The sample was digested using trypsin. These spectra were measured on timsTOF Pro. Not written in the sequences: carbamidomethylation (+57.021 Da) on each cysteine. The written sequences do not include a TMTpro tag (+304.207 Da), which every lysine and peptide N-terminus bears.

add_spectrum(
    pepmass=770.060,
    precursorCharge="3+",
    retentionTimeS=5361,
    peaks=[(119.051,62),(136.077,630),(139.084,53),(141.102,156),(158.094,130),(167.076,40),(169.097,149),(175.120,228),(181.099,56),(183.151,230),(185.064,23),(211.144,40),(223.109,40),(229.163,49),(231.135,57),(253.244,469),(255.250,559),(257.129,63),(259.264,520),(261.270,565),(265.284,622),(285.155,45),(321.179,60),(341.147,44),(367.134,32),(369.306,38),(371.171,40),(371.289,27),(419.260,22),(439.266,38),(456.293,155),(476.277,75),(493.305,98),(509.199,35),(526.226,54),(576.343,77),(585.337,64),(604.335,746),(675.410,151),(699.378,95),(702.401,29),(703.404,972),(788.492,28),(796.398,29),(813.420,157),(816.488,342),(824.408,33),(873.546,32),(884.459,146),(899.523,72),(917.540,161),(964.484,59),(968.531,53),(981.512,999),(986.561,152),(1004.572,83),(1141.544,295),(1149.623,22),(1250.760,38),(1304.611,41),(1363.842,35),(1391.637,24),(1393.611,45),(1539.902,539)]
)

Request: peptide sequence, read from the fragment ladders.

Precursor at m/z 770.060 and 3+, hence neutral mass 2307.158 Da.

y-ion ladder, read starting at the C-terminus, from H2O plus a proton (19.018):
y1 175.120: +156.102 = R
y(n) 456.293: +281.173 = a gap (residues unknown)
y(n) 585.337: +129.044 = E
y(n) 699.378: +114.041 = N
y(n) 813.420: +114.042 = N
y(n) 884.459: +71.039 = A
y(n) 981.512: +97.053 = P
y(n) 1141.544: +160.032 = C(+57.02)
y(n) 1304.611: +163.067 = Y
y(n) 1391.637: +87.026 = S
The gap from the last y ion to the whole peptide (MH+) is 916.53, which corresponds to a gap (residues unknown)

Stepping through the b ions from the N-terminus, beginning from a proton (1.007):
b(n) 419.260: +418.253 = perhaps N, or G + G, after taking off the terminal +304.21
b(n) 476.277: +57.017 = G
b(n) 604.335: +128.058 = Q
b(n) 703.404: +99.069 = V
b(n) 816.488: +113.084 = L/I
b(n) 917.540: +101.052 = T
b(n) 1004.572: +87.032 = S

What the steps support is [418.253 Da]GQVLTSYCPANNE[281.173 Da]R; they leave the rest open. Leu and Ile weigh the same, so both are written L.

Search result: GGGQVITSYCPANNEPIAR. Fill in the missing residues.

Gap 418.253 -> (+304.21)-GG (418.250)
Gap 281.173 -> PIA (281.174)
Its calculated mass is 2307.160 Da, and the precursor gives 2307.158.

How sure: almost certain, 99%
Marked peaks:
| m/z | ion |
|---|---|
| 136.077 | imm Y |
| 141.102 | int. PA-CO |
| 158.094 | y1-NH3 |
| 169.097 | int. PA |
| 175.120 | y1 |
| 183.151 | int. PI-CO |
| 211.144 | int. PI |
| 285.155 | int. GQV |
| 341.147 | int. NEP |
| 419.260 | b2 |
| 439.266 | y4-NH3 |
| 456.293 | y4 |
| 476.277 | b3 |
| 526.226 | int. PANNE |
| 576.343 | a4 |
| 585.337 | y5 |
| 604.335 | b4 |
| 675.410 | a5 |
| 699.378 | y6 |
| 703.404 | b5 |
| 788.492 | a6 |
| 796.398 | y7-NH3 |
| 813.420 | y7 |
| 816.488 | b6 |
| 884.459 | y8 |
| 899.523 | b7-H2O |
| 917.540 | b7 |
| 964.484 | y9-NH3 |
| 981.512 | y9 |
| 986.561 | b8-H2O |
| 1004.572 | b8 |
| 1141.544 | y10 |
| 1149.623 | b9-H2O |
| 1304.611 | y11 |
| 1391.637 | y12 |